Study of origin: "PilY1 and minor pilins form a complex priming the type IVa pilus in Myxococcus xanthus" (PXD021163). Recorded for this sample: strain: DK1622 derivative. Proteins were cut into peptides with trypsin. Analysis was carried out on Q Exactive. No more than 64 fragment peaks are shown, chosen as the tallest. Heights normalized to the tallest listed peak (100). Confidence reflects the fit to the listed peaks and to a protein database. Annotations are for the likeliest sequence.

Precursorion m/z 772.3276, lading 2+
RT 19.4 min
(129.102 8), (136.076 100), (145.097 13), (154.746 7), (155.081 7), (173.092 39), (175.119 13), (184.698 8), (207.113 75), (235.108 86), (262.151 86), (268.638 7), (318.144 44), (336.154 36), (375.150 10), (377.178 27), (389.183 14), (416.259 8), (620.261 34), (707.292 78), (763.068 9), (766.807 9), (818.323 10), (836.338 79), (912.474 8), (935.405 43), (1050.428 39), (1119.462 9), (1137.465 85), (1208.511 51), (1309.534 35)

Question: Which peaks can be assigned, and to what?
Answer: 175.12 [y1]; 262.15 [y2]; 377.18 [y3]; 620.26 [y6]; 707.29 [y7]; 836.34 [y8]; 935.41 [y9]; 1050.43 [y10]; 1137.47 [y11]; 1208.51 [y12]; 235.11 [b2]; 336.15 [b3]; 818.32 [y8-H2O]; 1119.46 [y11-H2O]; 318.14 [b3-H2O]; 389.18 [b4-H2O]; 207.11 [a2]; 145.10 [int(AT-CO)]; 155.08 [int(AT-H2O)]; 173.09 [int(AT)]; 375.15 [int(TASD)]; 136.08 [Y immonium]

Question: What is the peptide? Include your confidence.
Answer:
#1 YATASDVESGADDSR [very strong, 99%]

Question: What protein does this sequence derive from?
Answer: SWIM zinc finger domain protein (MXAN_0141, Q1DFZ9), residues 13 to 27.

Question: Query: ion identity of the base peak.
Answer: The peak at m/z 136.076 is Y immonium: the immonium ion of tyrosine.

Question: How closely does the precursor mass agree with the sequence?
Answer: Theory gives m/z 772.3290; the error is then -1.8 ppm.

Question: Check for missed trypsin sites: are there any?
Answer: The peptide contains none.